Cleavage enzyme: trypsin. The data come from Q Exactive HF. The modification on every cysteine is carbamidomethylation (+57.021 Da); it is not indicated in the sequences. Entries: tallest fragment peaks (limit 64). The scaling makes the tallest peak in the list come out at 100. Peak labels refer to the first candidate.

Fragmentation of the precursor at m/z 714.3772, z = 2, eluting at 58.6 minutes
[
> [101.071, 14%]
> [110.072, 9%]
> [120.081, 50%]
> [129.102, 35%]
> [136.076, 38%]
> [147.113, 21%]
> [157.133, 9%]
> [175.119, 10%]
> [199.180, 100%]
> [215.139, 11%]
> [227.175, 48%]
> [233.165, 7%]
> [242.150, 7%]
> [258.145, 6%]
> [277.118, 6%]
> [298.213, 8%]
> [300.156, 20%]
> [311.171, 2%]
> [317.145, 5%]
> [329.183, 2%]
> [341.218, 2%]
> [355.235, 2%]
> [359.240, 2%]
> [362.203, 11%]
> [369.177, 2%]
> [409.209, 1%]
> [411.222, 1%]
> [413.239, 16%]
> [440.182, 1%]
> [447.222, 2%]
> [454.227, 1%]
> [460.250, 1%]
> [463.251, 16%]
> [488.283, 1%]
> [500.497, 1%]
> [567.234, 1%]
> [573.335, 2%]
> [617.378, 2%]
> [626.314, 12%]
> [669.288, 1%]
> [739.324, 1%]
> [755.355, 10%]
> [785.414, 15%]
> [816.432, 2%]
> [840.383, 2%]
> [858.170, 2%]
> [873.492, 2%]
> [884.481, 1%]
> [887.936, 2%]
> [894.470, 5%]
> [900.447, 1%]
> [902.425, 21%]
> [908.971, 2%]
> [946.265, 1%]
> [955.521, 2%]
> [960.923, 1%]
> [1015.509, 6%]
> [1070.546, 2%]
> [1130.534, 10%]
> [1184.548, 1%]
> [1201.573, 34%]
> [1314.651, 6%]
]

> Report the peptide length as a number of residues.
It contains 12 residues.

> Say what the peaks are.
101.071 is imm. Q, 120.081 is imm. F, 129.102 is y1-H2O, 136.076 is imm. Y, 147.113 is y1, 199.180 is a2, 227.175 is b2, 258.145 is y2-NH3, 277.118 is int. FE, 298.213 is b3, 300.156 is int. IAD, 317.145 is int. TSQ, 362.203 is y3, 369.177 is y6-H2O++, 413.239 is b4, 440.182 is int. FEY, 447.222 is int. ADIF, 463.251 is y4, 626.314 is y5, 755.355 is y6, 902.425 is y7, 1015.509 is y8, 1130.534 is y9, 1184.548 is y10-NH3, 1201.573 is y10, 1314.651 is y11

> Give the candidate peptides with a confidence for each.
IIADIFEYTSQK
ID confidence: very high, 99%